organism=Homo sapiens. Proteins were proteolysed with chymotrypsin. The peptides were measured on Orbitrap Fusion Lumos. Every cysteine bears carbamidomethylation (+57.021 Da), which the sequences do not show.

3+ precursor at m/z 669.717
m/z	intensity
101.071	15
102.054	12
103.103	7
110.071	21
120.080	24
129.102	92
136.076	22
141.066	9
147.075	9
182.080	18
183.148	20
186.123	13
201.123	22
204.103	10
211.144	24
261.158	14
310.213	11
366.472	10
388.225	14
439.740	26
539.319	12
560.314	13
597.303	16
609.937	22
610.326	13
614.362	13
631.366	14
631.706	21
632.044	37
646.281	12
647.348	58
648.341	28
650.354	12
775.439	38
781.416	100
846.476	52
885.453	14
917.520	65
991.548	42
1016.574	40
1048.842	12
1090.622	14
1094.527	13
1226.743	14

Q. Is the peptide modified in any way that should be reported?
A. No reportable modification.

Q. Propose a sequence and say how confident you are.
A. DLRPDAIPIVAAKSSRNIA (confidence 99%)

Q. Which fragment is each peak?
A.
183.148 int. IP-CO
201.123 a2
211.144 int. IP
310.213 int. PIV
388.225 y7 2+
439.740 b8 2+
560.314 y5
597.303 b5
647.348 y6
775.439 y7
781.416 b7
846.476 y8
917.520 y9
991.548 b9
1016.574 y10
1090.622 b10

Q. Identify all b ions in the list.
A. b5, b7, b8, b9 and b10.